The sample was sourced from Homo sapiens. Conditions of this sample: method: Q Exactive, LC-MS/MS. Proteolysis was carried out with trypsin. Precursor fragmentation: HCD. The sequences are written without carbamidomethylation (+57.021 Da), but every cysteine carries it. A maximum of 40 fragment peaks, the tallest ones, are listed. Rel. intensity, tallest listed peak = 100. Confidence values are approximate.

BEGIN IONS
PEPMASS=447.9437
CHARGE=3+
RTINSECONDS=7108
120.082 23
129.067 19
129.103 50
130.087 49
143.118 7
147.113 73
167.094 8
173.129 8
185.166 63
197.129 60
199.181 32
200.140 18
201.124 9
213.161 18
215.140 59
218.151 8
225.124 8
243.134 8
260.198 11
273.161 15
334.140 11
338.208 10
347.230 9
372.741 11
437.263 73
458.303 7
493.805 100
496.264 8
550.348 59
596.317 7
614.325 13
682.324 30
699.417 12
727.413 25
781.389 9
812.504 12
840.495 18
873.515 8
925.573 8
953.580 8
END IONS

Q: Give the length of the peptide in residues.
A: Its length is 11 residues.

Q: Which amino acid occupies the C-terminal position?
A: Lysine, i.e. K.

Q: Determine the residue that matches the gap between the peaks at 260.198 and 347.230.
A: The difference is 87.032, which corresponds to serine (S), residue mass 87.032.

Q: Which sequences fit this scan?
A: {"EILIERIQSIK": "firm, 99%"}

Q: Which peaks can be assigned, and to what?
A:
m/z 129.10: y1-18
m/z 130.09: y1-17
m/z 147.11: y1
m/z 173.13: internal-SI-28
m/z 201.12: internal-SI
m/z 215.14: a2
m/z 225.12: b2-18
m/z 243.13: b2
m/z 260.20: y2
m/z 338.21: b3-18
m/z 347.23: y3
m/z 372.74: y6^2+
m/z 437.26: y7^2+
m/z 493.81: y8^2+
m/z 550.35: y9^2+
m/z 873.52: y7

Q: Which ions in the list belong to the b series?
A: b2.